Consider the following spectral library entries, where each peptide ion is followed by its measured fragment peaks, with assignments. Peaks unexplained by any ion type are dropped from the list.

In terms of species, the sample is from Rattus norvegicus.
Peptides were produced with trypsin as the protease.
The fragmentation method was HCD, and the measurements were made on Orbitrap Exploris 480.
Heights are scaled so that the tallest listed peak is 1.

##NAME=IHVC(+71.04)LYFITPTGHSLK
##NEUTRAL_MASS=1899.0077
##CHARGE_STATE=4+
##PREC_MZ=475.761
Ion m/z,rel_int,ion
739.407,1.00,y7
120.081,0.68,immonium F
136.076,0.67,immonium Y
524.264,0.57,b4
637.348,0.50,b5
840.462,0.49,y8
370.208,0.48,y7++
233.166,0.34,int FI-CO
800.417,0.32,b6
642.360,0.30,y6
251.149,0.26,b2
350.220,0.22,b3
420.734,0.19,y8++
541.310,0.16,y5
110.071,0.14,immonium H
215.139,0.13,int IT
609.353,0.12,a5
261.160,0.11,int FI
496.268,0.11,a4
187.145,0.10,int IT-CO
947.478,0.09,b7
953.554,0.09,y9
721.405,0.08,y7-H2O
129.102,0.08,y1-H2O
411.729,0.07,y8-H2O++
//
Match confidence: 0.90

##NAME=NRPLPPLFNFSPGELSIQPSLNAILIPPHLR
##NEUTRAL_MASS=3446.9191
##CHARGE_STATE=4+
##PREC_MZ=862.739
Ion m/z,rel_int,ion
619.367,1.00,y5
845.537,0.27,y7
1440.865,0.26,y13
120.081,0.25,immonium F
481.288,0.24,b4
788.476,0.22,b7
732.456,0.17,y6
935.553,0.16,b8
1283.694,0.16,b11
1049.599,0.15,b9
1083.127,0.11,y20++
599.331,0.09,b10++ iso1
598.835,0.09,b10++
525.302,0.08,b9++
1143.707,0.08,y10
262.120,0.08,int FN
958.621,0.08,y8
522.313,0.08,y4
1568.914,0.07,y14
284.124,0.07,int PGE
397.208,0.07,int PGEL
289.674,0.07,b5++
271.151,0.06,b2
412.219,0.06,int PSLN
338.201,0.06,b6++
1266.677,0.06,b11-NH3
633.839,0.06,b11-NH3++
569.312,0.06,int PPLFN
//
Match confidence: 0.99

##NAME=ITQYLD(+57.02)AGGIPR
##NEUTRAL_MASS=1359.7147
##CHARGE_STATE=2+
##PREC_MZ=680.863
Ion m/z,rel_int,ion
855.467,1.00,y8
742.386,0.92,y7
1018.533,0.86,y9
959.430,0.49,b9-NH3
1146.576,0.35,y10
499.298,0.34,y5
564.795,0.32,y10-H2O++
570.340,0.28,y6
272.168,0.27,y2
136.075,0.21,immonium Y
325.187,0.13,b3-H2O
187.145,0.13,a2
175.119,0.09,y1
//
Match confidence: 0.90

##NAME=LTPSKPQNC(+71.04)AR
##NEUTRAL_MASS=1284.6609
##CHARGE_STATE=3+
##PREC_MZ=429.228
Ion m/z,rel_int,ion
759.355,1.00,y6
536.272,0.22,y9++
187.144,0.15,a2
380.182,0.12,y6++
216.134,0.12,int SK
487.745,0.11,y8++
357.851,0.10,y9+++
444.229,0.10,y7++
974.484,0.08,y8
215.139,0.08,b2
534.248,0.06,y4
313.187,0.05,int PSK
887.456,0.04,y7
742.330,0.04,y6-NH3
185.092,0.03,int PS
157.097,0.03,int PS-CO
175.119,0.02,y1
420.207,0.02,y3
226.119,0.02,int PQ
198.124,0.02,int PQ-CO
527.762,0.02,y9-NH3++
587.298,0.01,y10++ iso1
586.801,0.01,y10++
246.156,0.01,y2
435.718,0.01,y7-NH3++
957.457,0.01,y8-NH3
//
Match confidence: 0.90

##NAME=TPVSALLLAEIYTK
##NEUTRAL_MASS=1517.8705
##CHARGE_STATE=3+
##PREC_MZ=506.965
Ion m/z,rel_int,ion
724.393,1.00,y6
411.225,0.56,y3
569.332,0.56,b6
653.349,0.44,y5
524.310,0.43,y4
456.243,0.42,b5
248.161,0.38,y2
837.472,0.36,y7
438.239,0.36,b5-H2O
541.337,0.33,a6
551.317,0.31,b6-H2O
201.086,0.19,int AE
//
Match confidence: 0.99

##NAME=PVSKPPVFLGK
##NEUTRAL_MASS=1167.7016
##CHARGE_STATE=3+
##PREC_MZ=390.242
Ion m/z,rel_int,ion
757.457,1.00,y7
660.404,0.38,y6
129.102,0.37,y1-H2O
169.133,0.33,a2
464.285,0.26,y4
216.134,0.22,int SK
379.236,0.21,y7++
204.135,0.13,y2
317.221,0.12,y3
120.080,0.11,immonium F
441.250,0.11,int PPVF
197.128,0.10,b2
563.353,0.10,y5
412.260,0.06,b4
130.087,0.06,y1-NH3
255.156,0.05,b5++
//
Match confidence: 0.99